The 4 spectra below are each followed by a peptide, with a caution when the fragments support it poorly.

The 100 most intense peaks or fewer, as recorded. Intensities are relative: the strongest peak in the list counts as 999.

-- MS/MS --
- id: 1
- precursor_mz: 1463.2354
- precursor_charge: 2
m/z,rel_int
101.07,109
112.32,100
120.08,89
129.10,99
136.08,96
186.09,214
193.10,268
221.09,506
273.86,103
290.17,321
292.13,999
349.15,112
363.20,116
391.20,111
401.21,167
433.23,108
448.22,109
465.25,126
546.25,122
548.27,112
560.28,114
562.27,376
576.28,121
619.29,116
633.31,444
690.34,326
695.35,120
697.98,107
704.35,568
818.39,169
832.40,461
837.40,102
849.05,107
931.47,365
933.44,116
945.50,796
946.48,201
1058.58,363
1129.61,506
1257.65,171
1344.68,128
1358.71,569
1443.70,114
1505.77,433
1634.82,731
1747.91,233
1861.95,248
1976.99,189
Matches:
1. GYAVGQFNLNNLEFTQAILQAAEE[Methyl]E[Methyl]K	about even, 60%
2. GYAVGQFNLNNLEFTQAILQAAE[Methyl]EE[Methyl]K	less likely, 30%
Identified fragments for the leading candidate: 292.13 b3, 945.50 y8, 1634.82 y14, 1358.71 y12, 704.35 y6, 1129.61 y10, 221.09 b2, 832.40 y7, 633.31 y5, 1505.77 y13, 562.27 y4, 931.47 y16 2+, 1058.58 y9, 290.17 y2, 193.10 a2, 1861.95 y16, 1747.91 y15, 186.09 internal-GQ, 1257.65 y11, 1344.68 y24-NH3 2+, 576.28 b6, 363.20 a4, 933.44 b9-NH3, 391.20 b4, 448.22 b5, 101.07 imm. Q, 433.23 y3, 837.40 b8, 129.10 y1-H2O, 136.08 imm. Y, 120.08 imm. F

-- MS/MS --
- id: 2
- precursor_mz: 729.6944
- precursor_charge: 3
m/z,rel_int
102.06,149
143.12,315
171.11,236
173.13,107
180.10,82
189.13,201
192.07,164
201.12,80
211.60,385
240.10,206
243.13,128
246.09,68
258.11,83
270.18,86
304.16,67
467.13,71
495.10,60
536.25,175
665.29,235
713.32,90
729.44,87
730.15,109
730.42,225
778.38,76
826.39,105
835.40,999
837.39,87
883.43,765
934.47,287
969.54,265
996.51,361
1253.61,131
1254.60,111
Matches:
1. RPNTDELGLEQVGIEMTDR[Methyl]	more likely than not, 75%
2. RPNTDELGLEQVGIEMTD[Methyl]R	less likely, 10%
Identified fragments for the leading candidate: 835.40 y7, 883.43 b8, 996.51 b9, 143.12 internal-LG-CO, 934.47 y8, 171.11 internal-LG, 665.29 y5, 240.10 internal-EQ-H2O, 189.13 y1, 536.25 y4, 102.06 imm. E, 1253.61 b11, 243.13 internal-EL, 826.39 b7, 713.32 b6, 270.18 internal-VGI, 258.11 internal-EQ, 778.38 y6, 304.16 y2

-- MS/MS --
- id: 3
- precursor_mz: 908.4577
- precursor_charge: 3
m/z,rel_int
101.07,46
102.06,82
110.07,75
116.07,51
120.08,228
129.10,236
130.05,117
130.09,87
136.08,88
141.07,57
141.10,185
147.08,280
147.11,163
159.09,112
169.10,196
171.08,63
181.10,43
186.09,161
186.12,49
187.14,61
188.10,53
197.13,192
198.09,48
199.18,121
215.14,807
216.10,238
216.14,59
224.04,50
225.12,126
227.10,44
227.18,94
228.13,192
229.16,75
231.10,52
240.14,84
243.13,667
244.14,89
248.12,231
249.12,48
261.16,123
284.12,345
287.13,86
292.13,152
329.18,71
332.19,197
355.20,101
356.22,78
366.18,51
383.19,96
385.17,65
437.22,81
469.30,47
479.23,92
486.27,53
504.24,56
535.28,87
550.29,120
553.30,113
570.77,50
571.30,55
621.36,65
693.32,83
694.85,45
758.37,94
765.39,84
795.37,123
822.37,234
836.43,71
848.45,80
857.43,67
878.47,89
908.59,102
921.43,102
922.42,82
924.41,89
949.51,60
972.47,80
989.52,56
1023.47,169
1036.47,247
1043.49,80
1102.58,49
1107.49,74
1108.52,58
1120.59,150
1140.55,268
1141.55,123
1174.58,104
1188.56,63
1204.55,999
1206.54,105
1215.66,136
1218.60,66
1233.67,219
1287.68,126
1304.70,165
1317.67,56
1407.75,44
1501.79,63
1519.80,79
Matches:
1. ELLNTLADHLLANTPADVEE[Methyl]AM[Oxidation]GQK	more likely than not, 80%
2. ELLNTLADHLLANTPADVE[Methyl]EAM[Oxidation]GQK	less likely, 10%
Identified fragments for the leading candidate: 1204.55 y11, 215.14 a2, 243.13 b2, 284.12 internal-PAD, 1140.55 y11-CH4SO, 1036.47 y9, 216.10 internal-NT, 129.10 y1-H2O, 822.37 y7, 1233.67 b11, 332.19 y3, 169.10 internal-PA, 228.13 internal-LN, 141.10 internal-PA-CO, 1304.70 b12, 147.11 y1, 186.09 internal-AN, 1120.59 b10, 1215.66 b11-H2O, 225.12 b2-H2O, 1287.68 b12-NH3, 199.18 internal-LL-CO, 553.30 b5-H2O, 921.43 y8, 383.19 internal-PADV, 758.37 y7-CH4SO, 227.18 internal-LL, 479.23 y4, 244.14 b2 13C, 130.09 y1-NH3, 287.13 internal-ANT, 693.32 y6, 102.06 a1, 437.22 internal-LADH, 972.47 y9-CH4SO, 1043.49 y10-CH4SO, 1519.80 b14, 356.22 b3, 110.07 imm. H, 1107.49 y10, 329.18 internal-LNT, 857.43 y8-CH4SO, 1501.79 b14-H2O, 216.14 a2 13C, 989.52 b9-H2O, 571.30 b5, 188.10 internal-NT-CO, 486.27 y5-CH4SO, 366.18 internal-DHL, 1102.58 b10-H2O, 198.09 internal-NT-H2O, 101.07 imm. Q

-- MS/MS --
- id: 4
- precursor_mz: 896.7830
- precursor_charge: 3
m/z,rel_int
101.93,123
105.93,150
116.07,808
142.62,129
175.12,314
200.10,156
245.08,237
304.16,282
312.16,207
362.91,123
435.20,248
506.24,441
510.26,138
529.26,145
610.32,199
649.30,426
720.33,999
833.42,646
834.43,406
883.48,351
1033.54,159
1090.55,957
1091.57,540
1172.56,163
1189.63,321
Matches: not identified

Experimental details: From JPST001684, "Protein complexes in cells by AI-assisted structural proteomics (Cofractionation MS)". The biological material was derived from Bacillus subtilis subsp. subtilis str. 168. The proteins underwent trypsin digestion. Mass spectrometer: Q Exactive.